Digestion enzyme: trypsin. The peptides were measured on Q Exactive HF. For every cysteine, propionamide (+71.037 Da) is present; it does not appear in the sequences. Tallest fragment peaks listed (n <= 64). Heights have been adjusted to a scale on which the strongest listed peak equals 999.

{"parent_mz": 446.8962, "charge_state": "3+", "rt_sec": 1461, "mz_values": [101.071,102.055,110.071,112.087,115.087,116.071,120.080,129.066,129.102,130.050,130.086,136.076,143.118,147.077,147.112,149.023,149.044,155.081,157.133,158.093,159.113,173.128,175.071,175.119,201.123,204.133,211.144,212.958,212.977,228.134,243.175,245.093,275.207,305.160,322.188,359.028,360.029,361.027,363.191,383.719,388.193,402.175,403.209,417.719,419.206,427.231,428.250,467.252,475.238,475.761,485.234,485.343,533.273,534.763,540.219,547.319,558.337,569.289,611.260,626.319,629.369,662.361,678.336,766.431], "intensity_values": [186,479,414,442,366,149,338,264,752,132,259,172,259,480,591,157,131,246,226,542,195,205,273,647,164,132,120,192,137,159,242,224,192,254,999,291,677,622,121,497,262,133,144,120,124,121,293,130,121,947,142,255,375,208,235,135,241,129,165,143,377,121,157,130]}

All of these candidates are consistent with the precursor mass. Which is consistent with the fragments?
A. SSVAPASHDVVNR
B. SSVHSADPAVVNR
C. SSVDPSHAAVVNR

Best fit: C
Matching the b and y ions to the spectrum gives 4 for A, 5 for B and 10 for C.

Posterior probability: 99%
Fragment matches: 110.071: immonium H, 112.087: immonium R-NH3, 147.077: a2, 158.093: y1-NH3, 175.071: b2, 175.119: y1, 383.719: y7++, 427.231: y8++, 467.252: y9-NH3++, 475.761: y9++, 533.273: y10++, 558.337: y5, 626.319: y12++, 629.369: y6, 766.431: y7